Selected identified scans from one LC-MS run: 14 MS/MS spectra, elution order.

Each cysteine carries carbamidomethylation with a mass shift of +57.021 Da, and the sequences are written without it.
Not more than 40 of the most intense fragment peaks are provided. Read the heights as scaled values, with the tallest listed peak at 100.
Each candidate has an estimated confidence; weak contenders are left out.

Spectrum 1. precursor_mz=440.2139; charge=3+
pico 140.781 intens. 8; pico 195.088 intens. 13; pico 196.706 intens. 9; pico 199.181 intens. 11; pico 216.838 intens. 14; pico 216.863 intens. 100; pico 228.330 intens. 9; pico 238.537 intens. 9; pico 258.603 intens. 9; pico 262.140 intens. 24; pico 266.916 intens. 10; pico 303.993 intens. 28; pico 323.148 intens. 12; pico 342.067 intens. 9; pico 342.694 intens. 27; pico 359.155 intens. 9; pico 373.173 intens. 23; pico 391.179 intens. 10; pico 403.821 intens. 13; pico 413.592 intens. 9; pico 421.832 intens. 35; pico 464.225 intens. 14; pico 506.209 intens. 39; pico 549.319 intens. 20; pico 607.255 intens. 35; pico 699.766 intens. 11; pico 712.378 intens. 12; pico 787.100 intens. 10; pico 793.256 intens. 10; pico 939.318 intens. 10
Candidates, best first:
1. IIHGAGYTDEDK [90%]
Backbone bonds with an ion: 5 of 11
From protein: Guanine nucleotide-binding protein subunit alpha-11b isoform X1 (gna11b, A0AC58GRK9)
Neutral mass: 1317.620 Da
Order taken from the database: I1-G6, D11-K12
Matched peaks:
* 199.181 = a2+
* 262.140 = y2+
* 323.148 = internal HGAG
* 373.173 = y3-H2O+
* 391.179 = y3+
* 506.209 = y4+
* 549.319 = b6+
* 607.255 = y5+
* 712.378 = b7+

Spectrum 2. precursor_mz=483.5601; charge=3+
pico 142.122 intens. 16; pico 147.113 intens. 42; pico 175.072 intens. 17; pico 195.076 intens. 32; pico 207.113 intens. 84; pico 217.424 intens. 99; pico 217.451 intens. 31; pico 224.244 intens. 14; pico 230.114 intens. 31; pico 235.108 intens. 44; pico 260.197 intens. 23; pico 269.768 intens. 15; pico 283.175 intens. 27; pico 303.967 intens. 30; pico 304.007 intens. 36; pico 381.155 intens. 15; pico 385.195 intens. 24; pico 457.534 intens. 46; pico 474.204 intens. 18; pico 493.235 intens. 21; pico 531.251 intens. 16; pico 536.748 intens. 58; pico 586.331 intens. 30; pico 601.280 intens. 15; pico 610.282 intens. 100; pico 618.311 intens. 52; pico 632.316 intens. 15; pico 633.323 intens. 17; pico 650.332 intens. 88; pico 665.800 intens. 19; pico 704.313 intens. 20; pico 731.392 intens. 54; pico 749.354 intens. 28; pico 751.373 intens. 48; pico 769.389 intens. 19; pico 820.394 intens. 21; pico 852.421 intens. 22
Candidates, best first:
1. TQFSTDHDEQLK [99%]
Backbone bonds with an ion: 6 of 11
From protein: Phytanoyl-CoA dioxygenase domain-containing protein 1 (phyhd1, Q5U3U0)
Neutral mass: 1447.658 Da
Order taken from the database: T1-Q2, T5-D6, H7-Q10
Matched peaks:
* 147.113 = y1+
* 230.114 = b2+
* 260.197 = y2+
* 385.195 = y6++
* 493.235 = y8++
* 536.748 = y9++
* 601.280 = y10-H2O++
* 610.282 = y10++
* 665.800 = y11-NH3++
* 751.373 = y6-H2O+
* 769.389 = y6+

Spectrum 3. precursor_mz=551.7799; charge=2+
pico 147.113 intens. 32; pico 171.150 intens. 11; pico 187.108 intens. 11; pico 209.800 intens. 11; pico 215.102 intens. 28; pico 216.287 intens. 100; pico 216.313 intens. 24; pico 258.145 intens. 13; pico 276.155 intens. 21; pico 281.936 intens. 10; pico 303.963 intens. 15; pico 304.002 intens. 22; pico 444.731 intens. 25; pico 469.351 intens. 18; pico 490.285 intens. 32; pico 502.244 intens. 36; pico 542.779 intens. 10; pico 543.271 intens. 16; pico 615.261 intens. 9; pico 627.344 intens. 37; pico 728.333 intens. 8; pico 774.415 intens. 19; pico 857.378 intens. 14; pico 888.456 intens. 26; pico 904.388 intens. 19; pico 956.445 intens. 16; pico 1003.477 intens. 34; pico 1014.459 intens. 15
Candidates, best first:
1. VDNFHTIEK [99%]
Backbone bonds with an ion: 7 of 8
From protein: Microtubule-associated protein (map4l, E7FBI2)
Neutral mass: 1101.545 Da
Order taken from the database: T6-I7
Matched peaks:
* 147.113 = y1+
* 187.108 = a2+
* 215.102 = b2+
* 258.145 = y2-H2O+
* 276.155 = y2+
* 444.731 = y7++
* 490.285 = y4+
* 502.244 = y8++
* 543.271 = precursor-NH3++
* 627.344 = y5+
* 774.415 = y6+
* 888.456 = y7+
* 956.445 = b8+
* 1003.477 = y8+

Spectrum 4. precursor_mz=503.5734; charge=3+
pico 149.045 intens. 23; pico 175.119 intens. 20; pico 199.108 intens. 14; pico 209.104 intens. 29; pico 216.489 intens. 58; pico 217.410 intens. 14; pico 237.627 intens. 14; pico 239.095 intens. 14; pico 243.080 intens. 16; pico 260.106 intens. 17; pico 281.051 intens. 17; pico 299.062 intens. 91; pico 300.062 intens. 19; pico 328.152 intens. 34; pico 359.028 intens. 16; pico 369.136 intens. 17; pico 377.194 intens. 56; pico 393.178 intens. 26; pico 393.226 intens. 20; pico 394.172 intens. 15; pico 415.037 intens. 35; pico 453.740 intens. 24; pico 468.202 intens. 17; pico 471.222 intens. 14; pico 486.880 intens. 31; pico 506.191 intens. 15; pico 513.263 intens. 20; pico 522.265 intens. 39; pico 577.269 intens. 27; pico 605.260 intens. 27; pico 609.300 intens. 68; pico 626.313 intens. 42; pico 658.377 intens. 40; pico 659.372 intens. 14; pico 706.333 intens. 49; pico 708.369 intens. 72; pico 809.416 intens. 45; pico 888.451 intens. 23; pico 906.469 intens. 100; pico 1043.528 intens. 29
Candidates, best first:
1. RYGPM[Oxidation]DDPSVVEK [90%]
Backbone bonds with an ion: 3 of 12
From protein: Glutathione peroxidase (gpx4b, A0A8M1N743)
Neutral mass: 1507.698 Da
Order taken from the database: R1-G3, M5-D7, P8-K13
Matched peaks:
* 237.627 = b4++
* 377.194 = b3+
* 658.377 = y6+

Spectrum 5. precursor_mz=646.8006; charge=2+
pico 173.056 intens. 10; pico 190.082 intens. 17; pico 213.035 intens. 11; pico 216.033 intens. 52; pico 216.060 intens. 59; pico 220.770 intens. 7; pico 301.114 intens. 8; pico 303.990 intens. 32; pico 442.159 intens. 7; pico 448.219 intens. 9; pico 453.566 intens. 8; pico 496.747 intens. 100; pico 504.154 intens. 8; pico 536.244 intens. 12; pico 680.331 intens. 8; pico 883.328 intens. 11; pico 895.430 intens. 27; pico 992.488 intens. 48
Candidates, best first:
1. DGQPPYVTCGAK [90%]
Backbone bonds with an ion: 4 of 11
From protein: Sodium/potassium-transporting ATPase subunit beta (atp1b2b, Q90Z34)
Neutral mass: 1291.587 Da
Order taken from the database: D1-G2, P5-V7, T8-K12
Matched peaks:
* 173.056 = b2+
* 301.114 = b3+
* 448.219 = y8++
* 496.747 = y9++
* 536.244 = y5+
* 895.430 = y8+
* 992.488 = y9+

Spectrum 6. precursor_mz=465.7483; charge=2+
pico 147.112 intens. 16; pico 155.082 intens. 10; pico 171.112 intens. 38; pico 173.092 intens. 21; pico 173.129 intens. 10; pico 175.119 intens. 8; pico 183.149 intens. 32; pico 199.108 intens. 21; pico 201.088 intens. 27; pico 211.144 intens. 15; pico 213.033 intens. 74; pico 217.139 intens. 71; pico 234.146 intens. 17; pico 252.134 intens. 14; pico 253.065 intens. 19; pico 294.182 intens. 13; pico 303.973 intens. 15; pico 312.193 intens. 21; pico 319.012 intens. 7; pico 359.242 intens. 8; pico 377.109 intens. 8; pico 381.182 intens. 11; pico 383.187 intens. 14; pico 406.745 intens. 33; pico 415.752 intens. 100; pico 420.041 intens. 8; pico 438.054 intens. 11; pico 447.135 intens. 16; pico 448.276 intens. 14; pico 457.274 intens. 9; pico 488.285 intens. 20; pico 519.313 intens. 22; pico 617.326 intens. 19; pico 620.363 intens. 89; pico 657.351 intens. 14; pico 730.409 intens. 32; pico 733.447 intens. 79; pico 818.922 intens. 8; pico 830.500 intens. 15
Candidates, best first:
1. AELEEALR [90%]
Backbone bonds with an ion: 5 of 7
From protein: Delta-1-pyrroline-5-carboxylate dehydrogenase, mitochondrial (aldh4a1, Q7SY23)
Neutral mass: 929.482 Da
Order taken from the database: A1-E2, A6-L7
Matched peaks:
* 173.092 = a2+
* 175.119 = y1+
* 201.088 = b2+
* 359.242 = y3+
* 488.285 = y4+
* 617.326 = y5+
* 730.409 = y6+

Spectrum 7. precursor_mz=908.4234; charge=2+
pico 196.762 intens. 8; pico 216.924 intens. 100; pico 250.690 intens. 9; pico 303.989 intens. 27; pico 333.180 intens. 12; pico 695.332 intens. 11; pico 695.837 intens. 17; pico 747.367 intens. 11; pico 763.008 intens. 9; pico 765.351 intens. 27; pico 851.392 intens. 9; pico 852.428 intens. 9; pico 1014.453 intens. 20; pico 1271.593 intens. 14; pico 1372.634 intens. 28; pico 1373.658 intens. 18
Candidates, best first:
1. GTGEVTGTVYFNQEGEK [90%]
Backbone bonds with an ion: 5 of 16
From protein: Superoxide dismutase [Cu-Zn] (sod1, O73872)
Neutral mass: 1814.832 Da
Order taken from the database: G1-V5, G7-V9, F11-E14, G15-K17
Matched peaks:
* 333.180 = y3+
* 851.392 = y7+
* 1014.453 = y8+
* 1271.593 = y11+
* 1372.634 = y12+

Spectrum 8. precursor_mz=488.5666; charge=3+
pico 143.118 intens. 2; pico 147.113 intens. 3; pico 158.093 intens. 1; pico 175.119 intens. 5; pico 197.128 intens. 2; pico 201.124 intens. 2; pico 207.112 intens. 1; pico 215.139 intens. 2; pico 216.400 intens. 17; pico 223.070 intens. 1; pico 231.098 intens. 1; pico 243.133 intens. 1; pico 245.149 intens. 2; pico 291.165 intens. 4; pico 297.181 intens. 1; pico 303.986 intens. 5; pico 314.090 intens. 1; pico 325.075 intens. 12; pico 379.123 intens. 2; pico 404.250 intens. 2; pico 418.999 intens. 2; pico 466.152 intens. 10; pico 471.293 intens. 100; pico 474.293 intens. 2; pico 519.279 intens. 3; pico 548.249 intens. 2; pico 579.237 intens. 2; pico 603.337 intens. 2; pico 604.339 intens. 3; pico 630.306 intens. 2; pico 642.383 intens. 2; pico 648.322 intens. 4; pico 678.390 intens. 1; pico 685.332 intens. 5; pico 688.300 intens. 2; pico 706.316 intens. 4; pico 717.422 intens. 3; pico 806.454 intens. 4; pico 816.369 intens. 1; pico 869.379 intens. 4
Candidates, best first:
1. VVHSFDMEDIGSK [90%]
Backbone bonds with an ion: 6 of 12
From protein: Uncharacterized protein LOC541492 (zgc:110843, Q58EB0)
Neutral mass: 1462.678 Da
Order taken from the database: V1-D6, G11-S12
Matched peaks:
* 147.113 = y1+
* 291.165 = y3+
* 404.250 = y4+
* 519.279 = y5+
* 630.306 = y6-H2O+
* 648.322 = y6+
* 685.332 = b6+
* 816.369 = b7+

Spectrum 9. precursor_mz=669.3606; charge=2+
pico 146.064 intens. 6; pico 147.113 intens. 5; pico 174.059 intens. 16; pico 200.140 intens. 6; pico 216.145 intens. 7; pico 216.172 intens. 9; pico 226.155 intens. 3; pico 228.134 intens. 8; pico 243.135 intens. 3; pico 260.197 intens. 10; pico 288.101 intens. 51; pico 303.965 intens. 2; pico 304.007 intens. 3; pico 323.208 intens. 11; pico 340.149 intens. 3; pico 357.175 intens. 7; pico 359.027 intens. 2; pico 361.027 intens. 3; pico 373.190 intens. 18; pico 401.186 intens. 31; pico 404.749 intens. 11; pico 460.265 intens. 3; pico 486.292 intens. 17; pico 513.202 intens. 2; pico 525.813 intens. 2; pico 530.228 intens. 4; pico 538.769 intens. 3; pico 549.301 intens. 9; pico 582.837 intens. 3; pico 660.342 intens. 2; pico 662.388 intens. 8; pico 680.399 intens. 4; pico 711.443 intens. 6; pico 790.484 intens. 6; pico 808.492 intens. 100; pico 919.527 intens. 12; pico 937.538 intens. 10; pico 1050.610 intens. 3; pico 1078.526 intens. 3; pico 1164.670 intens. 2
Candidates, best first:
1. [Acetyl]-MNLEPPKPEIK [99%]
Backbone bonds with an ion: 8 of 10
From protein: Rhodopsin-sensitive cGMP 3',5'-cyclic phosphodiesterase subunit gamma (pde6gb, Q7ZVI5)
Neutral mass: 1336.707 Da
Order taken from the database: P6-K7, P8-E9
Matched peaks:
* 146.064 = a1+
* 147.113 = y1+
* 174.059 = b1+
* 200.140 = internal NL-CO
* 226.155 = internal PK
* 228.134 = internal NL
* 243.135 = internal LE
* 260.197 = y2+
* 288.101 = b2+
* 323.208 = internal PPK
* 357.175 = internal NLE
* 373.190 = a3+
* 401.186 = b3+
* 404.749 = y7++
* 460.265 = y8-H2O++
* 486.292 = y4+
* 513.202 = b4-NH3+
* 525.813 = y9++
* 530.228 = b4+
* 549.301 = internal PPKPE
* 582.837 = y10++
* 662.388 = internal PPKPEI
* 711.443 = y6+
* 790.484 = y7-H2O+
* 808.492 = y7+
* 919.527 = y8-H2O+
* 937.538 = y8+
* 1050.610 = y9+
* 1078.526 = b9+
* 1164.670 = y10+

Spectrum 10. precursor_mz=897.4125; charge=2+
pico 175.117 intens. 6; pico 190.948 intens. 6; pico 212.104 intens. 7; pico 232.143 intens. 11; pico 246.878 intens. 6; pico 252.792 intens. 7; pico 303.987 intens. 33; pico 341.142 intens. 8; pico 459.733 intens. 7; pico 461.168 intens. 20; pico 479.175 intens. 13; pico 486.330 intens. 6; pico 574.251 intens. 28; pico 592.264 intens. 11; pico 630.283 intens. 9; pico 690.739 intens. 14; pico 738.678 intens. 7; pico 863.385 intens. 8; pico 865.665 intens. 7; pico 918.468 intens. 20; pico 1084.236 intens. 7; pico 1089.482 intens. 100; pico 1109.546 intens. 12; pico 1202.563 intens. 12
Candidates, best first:
1. DDFTLIPEGTNGTEER [90%]
Backbone bonds with an ion: 5 of 15
From protein: Dihydropyrimidinase-related protein 2b isoform X1 (dpysl2b, A0AC58GKC7)
Neutral mass: 1792.810 Da
Order taken from the database: D1-T4, P7-E8, G9-E15
Matched peaks:
* 175.117 = y1+
* 461.168 = b4-H2O+
* 479.175 = b4+
* 574.251 = b5-H2O+
* 592.264 = b5+
* 863.385 = y8+
* 1089.482 = y10+
* 1202.563 = y11+

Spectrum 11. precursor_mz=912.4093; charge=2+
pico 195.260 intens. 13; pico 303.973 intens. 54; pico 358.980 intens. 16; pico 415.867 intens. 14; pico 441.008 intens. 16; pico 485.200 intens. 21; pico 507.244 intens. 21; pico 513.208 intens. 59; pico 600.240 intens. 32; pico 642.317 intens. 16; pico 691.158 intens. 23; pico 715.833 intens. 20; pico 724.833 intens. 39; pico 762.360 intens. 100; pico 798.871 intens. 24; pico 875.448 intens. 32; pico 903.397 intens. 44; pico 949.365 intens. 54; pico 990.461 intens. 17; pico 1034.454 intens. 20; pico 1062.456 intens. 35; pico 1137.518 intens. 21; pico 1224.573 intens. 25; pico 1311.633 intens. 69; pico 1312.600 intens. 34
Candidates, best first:
1. [Acetyl]-ADFHSSFDLPSAGSSEK [90%]
Backbone bonds with an ion: 7 of 16
From protein: Mitochondrial import inner membrane translocase subunit (timm8b, B3DGI9)
Neutral mass: 1822.804 Da
Order taken from the database: A1-F3, S6-F7, P10-A12, G13-K17
Matched peaks:
* 507.244 = y5+
* 513.208 = b4+
* 600.240 = b5+
* 715.833 = y14-H2O++
* 724.833 = y14++
* 762.360 = y8+
* 875.448 = y9+
* 903.397 = precursor-H2O++
* 949.365 = b8+
* 990.461 = y10+
* 1034.454 = a9+
* 1062.456 = b9+
* 1224.573 = y12+

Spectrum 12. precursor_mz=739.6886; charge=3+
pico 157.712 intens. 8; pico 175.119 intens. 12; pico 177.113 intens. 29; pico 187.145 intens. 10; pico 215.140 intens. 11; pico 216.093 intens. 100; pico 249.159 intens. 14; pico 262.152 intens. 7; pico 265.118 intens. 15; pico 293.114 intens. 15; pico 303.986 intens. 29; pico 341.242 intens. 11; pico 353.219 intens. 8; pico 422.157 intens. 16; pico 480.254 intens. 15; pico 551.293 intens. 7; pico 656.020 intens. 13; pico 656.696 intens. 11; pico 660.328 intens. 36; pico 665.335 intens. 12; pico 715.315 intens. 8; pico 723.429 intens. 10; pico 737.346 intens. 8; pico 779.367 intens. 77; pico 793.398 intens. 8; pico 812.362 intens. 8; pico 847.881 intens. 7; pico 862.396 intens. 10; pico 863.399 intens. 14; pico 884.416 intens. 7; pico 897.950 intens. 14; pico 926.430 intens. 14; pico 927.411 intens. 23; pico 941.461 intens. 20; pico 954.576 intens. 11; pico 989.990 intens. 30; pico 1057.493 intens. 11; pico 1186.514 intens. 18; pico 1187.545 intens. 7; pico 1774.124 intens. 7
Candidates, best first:
1. LTQEQLDTFTLDM[Oxidation]NAAYAR [90%]
Backbone bonds with an ion: 7 of 18
From protein: MICOS complex subunit MIC60 (immt, Q6PFS4)
Neutral mass: 2216.044 Da
Order taken from the database: L1-T2, Q3-L11, A16-A18
Matched peaks:
* 175.119 = y1+
* 187.145 = a2+
* 215.140 = b2+
* 480.254 = y4+
* 551.293 = y5+
* 665.335 = y6+
* 812.362 = y7+
* 863.399 = y8-CH4SO+
* 927.411 = y8+
Another precursor seems to contribute: YEEMFPAFSDSR [z=2] - y2+ 262.152, b2+ 293.114, b3+ 422.157, y7+ 779.367, y8+ 926.430, y10+ 1186.514

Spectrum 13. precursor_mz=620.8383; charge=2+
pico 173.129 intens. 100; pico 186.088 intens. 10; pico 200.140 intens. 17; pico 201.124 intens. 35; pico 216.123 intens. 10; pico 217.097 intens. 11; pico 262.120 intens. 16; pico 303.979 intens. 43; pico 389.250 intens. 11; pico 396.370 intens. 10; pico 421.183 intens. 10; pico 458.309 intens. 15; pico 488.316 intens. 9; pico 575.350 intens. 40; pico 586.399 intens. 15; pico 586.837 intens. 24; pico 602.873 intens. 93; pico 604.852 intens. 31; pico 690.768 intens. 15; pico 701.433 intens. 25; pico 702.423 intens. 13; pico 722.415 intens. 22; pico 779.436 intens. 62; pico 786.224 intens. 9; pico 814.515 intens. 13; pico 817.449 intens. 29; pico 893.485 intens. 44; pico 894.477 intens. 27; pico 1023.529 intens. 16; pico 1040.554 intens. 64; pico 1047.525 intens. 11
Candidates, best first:
1. SIFNGFSVTLR [99%]
Backbone bonds with an ion: 7 of 10
From protein: Solute carrier family 25 member 3 (slc25a3a, Q6PC47)
Neutral mass: 1239.662 Da
Order taken from the database: S1-I2, T9-R11
Matched peaks:
* 173.129 = a2+
* 201.124 = b2+
* 262.120 = internal FN
* 389.250 = y3+
* 488.316 = y4+
* 575.350 = y5+
* 722.415 = y6+
* 779.436 = y7+
* 893.485 = y8+
* 1023.529 = y9-NH3+
* 1040.554 = y9+

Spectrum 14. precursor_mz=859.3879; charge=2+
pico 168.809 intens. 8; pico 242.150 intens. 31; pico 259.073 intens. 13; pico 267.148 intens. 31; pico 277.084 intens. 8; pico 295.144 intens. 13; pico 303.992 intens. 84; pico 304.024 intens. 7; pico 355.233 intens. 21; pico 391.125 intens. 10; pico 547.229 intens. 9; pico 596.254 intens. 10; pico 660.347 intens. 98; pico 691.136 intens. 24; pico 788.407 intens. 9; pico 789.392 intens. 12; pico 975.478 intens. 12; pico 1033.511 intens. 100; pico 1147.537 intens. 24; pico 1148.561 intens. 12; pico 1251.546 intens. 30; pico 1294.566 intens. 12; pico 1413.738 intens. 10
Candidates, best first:
1. FFEM[Oxidation]NPFEPWTTR [99%]
Backbone bonds with an ion: 5 of 12
From protein: NADH dehydrogenase [ubiquinone] 1 alpha subcomplex subunit 9, mitochondrial (ndufa9a, A8E515)
Neutral mass: 1716.761 Da
Order taken from the database: E3-M4, P6-F7, P9-R13
Matched peaks:
* 259.073 = internal EM[Oxidation]-H2O
* 267.148 = a2+
* 277.084 = internal EM[Oxidation]
* 295.144 = b2+
* 660.347 = y5+
* 789.392 = y6+
* 1033.511 = y8+
* 1147.537 = y9+

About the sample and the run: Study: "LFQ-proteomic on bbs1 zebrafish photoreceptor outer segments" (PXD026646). Sample origin: Danio rerio. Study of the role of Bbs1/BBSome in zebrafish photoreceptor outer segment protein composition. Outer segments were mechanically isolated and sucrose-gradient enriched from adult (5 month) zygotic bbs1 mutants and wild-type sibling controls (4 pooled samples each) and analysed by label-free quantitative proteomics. The sample: material: photoreceptor outer segments (retina); genotype: wild type sibling; time: adult, 5 months; extract: sucrose gradient enriched outer segments. Digestion: trypsin. Data were collected with HCD fragmentation on Q Exactive HF.